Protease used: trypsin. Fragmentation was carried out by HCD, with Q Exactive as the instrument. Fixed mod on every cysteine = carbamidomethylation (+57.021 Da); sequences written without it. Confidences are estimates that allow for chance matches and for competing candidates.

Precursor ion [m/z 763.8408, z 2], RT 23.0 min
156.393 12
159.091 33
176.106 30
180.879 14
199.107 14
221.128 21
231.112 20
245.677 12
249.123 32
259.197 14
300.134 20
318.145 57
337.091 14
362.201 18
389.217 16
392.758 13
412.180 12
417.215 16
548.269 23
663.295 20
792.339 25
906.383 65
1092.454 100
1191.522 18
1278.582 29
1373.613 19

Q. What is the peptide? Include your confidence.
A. FTSVWNEDGESQK
Chance of being right: 99%

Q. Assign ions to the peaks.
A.
159.091  imm W
221.128  a2
231.112  b2-H2O
249.123  b2
318.145  b3-H2O
362.201  y3
417.215  b4-H2O
548.269  y5
663.295  y6
792.339  y7
906.383  y8
1092.454  y9
1191.522  y10
1278.582  y11

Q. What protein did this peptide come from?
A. Methyltransferase DDB_G0268948 (LOC104224469, A0A1U7WJL8, Nicotiana sylvestris), residues 235 to 247; the same sequence is also encoded elsewhere (other genes: 4).